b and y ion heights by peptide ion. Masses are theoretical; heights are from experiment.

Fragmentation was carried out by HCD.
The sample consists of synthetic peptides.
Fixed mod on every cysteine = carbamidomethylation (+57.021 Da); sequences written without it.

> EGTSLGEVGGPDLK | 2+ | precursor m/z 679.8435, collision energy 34
{147.1128, 100} y1 / {187.0713, 140} b2 / {260.1969, 270} y2
{288.1190, 60} b3 / {375.1510, 30} b4 / {375.2238, 20} y3
{472.2766, 240} y4 / {488.2351, 20} b5 / {529.2980, 250} y5
{586.3195, 670} y6 / {685.3879, 410} y7 / {814.4305, 120} y8
{871.4520, 1000} y9 / {984.5360, 210} y10 / {1071.5681, 140} y11
{1172.6157, 10} y12

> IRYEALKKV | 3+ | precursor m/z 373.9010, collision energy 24
{118.0863, 100} y1 / {244.1838, 200} y4²⁺ / {246.1812, 400} y2
{270.1924, 200} b2 / {279.7023, 600} y5²⁺ / {281.6528, 300} b4²⁺
{317.1714, 100} b5²⁺ / {433.2558, 200} b3 / {487.3603, 400} y4
{501.8084, 500} b8²⁺ / {503.8058, 400} y8²⁺ / {558.3973, 300} y5
{562.2984, 1000} b4 / {633.3355, 700} b5 / {746.4196, 200} b6
{874.5145, 300} b7

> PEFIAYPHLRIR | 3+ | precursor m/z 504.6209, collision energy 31
{175.1190, 50} y1 / {227.1026, 240} b2 / {374.1711, 90} b3
{396.2536, 120} y6²⁺ / {477.7852, 80} y7²⁺ / {513.3038, 320} y8²⁺
{569.8458, 290} y9²⁺ / {643.3800, 1000} y10²⁺ / {707.9013, 620} y11²⁺
{791.4999, 70} y6 / {1025.6003, 20} y8